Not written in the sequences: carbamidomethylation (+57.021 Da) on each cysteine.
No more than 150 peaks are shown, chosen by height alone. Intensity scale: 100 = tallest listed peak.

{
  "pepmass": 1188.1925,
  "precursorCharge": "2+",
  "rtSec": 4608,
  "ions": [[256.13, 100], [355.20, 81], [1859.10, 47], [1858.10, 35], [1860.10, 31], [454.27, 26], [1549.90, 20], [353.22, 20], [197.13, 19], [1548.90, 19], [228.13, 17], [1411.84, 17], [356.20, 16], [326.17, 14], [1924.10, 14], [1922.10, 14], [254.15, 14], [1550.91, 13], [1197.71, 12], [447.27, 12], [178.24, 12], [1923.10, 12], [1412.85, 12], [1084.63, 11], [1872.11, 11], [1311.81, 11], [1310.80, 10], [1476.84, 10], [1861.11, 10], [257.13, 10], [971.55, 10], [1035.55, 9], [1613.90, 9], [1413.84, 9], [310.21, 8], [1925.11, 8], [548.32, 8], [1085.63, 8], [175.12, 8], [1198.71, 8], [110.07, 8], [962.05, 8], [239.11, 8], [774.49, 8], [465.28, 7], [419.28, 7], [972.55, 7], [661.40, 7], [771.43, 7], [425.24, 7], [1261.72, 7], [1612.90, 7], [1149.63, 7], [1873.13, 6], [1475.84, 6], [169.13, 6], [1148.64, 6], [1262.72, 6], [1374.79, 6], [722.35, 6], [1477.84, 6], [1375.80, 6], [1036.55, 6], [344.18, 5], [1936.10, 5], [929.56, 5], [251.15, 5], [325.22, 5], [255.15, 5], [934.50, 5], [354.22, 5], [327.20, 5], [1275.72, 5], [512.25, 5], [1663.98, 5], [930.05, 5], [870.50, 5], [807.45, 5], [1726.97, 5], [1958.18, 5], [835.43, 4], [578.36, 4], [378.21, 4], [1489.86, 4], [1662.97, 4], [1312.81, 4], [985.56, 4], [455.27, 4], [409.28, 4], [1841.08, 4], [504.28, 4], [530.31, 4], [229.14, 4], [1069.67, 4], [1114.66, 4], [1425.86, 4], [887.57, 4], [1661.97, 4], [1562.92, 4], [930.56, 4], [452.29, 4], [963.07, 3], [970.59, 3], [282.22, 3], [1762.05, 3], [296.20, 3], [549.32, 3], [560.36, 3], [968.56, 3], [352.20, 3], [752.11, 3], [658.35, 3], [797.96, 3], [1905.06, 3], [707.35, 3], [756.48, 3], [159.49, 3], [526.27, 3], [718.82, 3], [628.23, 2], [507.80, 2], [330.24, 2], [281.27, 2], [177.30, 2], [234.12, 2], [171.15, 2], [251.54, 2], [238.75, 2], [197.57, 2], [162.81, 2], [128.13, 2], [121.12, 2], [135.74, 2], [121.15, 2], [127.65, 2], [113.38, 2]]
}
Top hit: [+27.9949]-GGIVVPVIHTLLLTVLAM[+15.9949]SIER
Reliability: 90%
Modified residues: formylation on the N-terminus and oxidation on M18
Chemical formula: C108H187N27O30S
Theoretical neutral mass: 2374.3658 Da
Precursor mass error: +2.0 ppm
Neutral mass: 2374.370 Da
Order taken from the database: G1-I3, P6-I8, A17-M18, S19-E21
Labelled peaks: 256.13 b3, 355.20 b4, 1859.10 y17-64 iso1, 1858.10 y17-64, 1860.10 y17-64 iso2, 454.27 b5, 228.13 a3, 1411.84 y13-64, 356.20 b4 iso1, 1924.10 y17 iso2, 1922.10 y17, 1197.71 y11-64, 447.27 internal PVIH, 1923.10 y17 iso1, 1412.85 y13-64 iso1, 1084.63 y10-64, 1872.11 b18, 1311.81 y12-64 iso1, 1310.80 y12-64, 1476.84 y13 iso1, 1861.11 y17-64 iso3, 257.13 b3 iso1, 971.55 y9-64, 1035.55 y9, 1613.90 y14 iso1, 1413.84 y13-64 iso2, 310.21 internal PVI, 1925.11 y17 iso3, 548.32 internal PVIHT, 1085.63 y10-64 iso1, 175.12 y1, 1198.71 y11-64 iso1, 110.07 immonium H, 465.28 internal IHTL, 972.55 y9-64 iso1, 661.40 internal PVIHTL, 771.43 y7-64, 1261.72 y11, 1612.90 y14, 1873.13 b18 iso1, 1475.84 y13, 1148.64 y10, 1262.72 y11 iso1, 1374.79 y12, 722.35 y6, 1477.84 y13 iso2, 1375.80 y12 iso1, 1036.55 y9 iso1, 934.50 y8, 327.20 a4, 870.50 y8-64, 835.43 y7, 1312.81 y12-64 iso2, 455.27 b5 iso1, 409.28 internal IVVP, 504.28 y4, 229.14 a3 iso1, 1114.66 b11, 296.20 internal VVP, 549.32 internal PVIHT iso1, 352.20 internal IHT, 658.35 y6-64, 797.96 y14-18^2, 1905.06 y17-17

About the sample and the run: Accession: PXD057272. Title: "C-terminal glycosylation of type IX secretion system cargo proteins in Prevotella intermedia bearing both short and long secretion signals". Species of origin: Prevotella intermedia ATCC 25611 = DSM 20706. Experimental condition: strain: ATCC 25611; medium: brain-heart infusion and tryptic soy broth with hemin, vitamin K and cysteine; time: 24 h growth. The digesting enzyme was trypsin. Note that the instrument was Orbitrap Fusion Lumos.